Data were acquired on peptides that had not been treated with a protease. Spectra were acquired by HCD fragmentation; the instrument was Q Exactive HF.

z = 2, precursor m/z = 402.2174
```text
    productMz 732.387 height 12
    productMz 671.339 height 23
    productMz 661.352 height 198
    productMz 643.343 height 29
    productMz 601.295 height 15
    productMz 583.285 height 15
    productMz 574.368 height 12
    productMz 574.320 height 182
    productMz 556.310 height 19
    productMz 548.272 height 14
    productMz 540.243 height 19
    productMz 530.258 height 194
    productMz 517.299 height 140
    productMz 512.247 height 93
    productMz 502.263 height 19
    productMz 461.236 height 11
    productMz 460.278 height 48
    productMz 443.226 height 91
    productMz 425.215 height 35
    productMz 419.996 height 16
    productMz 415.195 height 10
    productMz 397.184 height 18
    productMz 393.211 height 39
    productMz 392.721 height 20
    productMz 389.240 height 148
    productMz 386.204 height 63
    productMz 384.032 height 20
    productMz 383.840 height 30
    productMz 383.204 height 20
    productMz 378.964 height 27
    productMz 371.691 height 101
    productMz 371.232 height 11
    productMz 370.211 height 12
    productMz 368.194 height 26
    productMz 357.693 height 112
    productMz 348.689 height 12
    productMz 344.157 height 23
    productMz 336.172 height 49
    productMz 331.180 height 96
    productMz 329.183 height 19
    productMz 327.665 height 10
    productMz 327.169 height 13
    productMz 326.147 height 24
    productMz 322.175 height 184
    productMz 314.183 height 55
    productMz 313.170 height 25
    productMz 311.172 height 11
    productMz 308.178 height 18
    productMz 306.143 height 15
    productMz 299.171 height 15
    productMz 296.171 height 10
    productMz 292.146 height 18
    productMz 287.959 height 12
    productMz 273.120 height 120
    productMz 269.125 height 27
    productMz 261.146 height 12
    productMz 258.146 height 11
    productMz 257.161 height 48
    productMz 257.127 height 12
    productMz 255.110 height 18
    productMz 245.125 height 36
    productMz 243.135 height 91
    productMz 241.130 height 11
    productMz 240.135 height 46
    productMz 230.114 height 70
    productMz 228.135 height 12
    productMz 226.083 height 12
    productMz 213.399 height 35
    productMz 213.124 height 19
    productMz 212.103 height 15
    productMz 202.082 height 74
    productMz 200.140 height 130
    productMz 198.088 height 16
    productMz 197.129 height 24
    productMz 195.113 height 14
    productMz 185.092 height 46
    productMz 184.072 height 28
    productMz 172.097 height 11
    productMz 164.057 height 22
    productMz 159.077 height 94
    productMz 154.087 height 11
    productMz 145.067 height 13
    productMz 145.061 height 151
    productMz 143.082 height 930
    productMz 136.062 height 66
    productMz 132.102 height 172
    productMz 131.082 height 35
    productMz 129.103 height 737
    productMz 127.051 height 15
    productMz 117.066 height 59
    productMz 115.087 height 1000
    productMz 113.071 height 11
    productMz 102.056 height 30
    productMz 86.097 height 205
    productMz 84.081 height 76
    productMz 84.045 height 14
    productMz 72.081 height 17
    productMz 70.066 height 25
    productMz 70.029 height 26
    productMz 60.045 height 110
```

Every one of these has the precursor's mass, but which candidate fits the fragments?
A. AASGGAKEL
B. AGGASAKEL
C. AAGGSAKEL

Answer: A

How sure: 99%
Peak annotations: immonium S 60.045; immonium E-H2O 84.045; immonium K-NH3 84.081; immonium L/I 86.097; immonium E 102.056; a2+ 115.087; internal SG-CO 117.066; internal SG-H2O 127.051; internal AS-CO 131.082; y1+ 132.102; b2+ 143.082; internal SG 145.061; internal AS 159.077; internal SGG-H2O 184.072; internal AK 200.140; internal SGG 202.082; b3-H2O+ 212.103; b3+ 230.114; internal KE-H2O 240.135; y2-H2O+ 243.135; internal GAK 257.161; internal KE 258.146; y2+ 261.146; b4-H2O+ 269.125; internal ASGG 273.120; internal AKE-H2O 311.172; internal GGAK 314.183; y7-H2O++ 322.175; b5-H2O+ 326.147; b8-H2O++ 327.665; internal AKE 329.183; y7++ 331.180; b5+ 344.157; y8-H2O++ 357.693; y3-H2O+ 371.232; internal GAKE 386.204; y3+ 389.240; parent-H2O++ 393.211; b6-H2O+ 397.184; b6+ 415.195; y4+ 460.278; y5+ 517.299; y6-H2O+ 556.310; y6+ 574.320; y7-H2O+ 643.343; y7+ 661.352; y8+ 732.387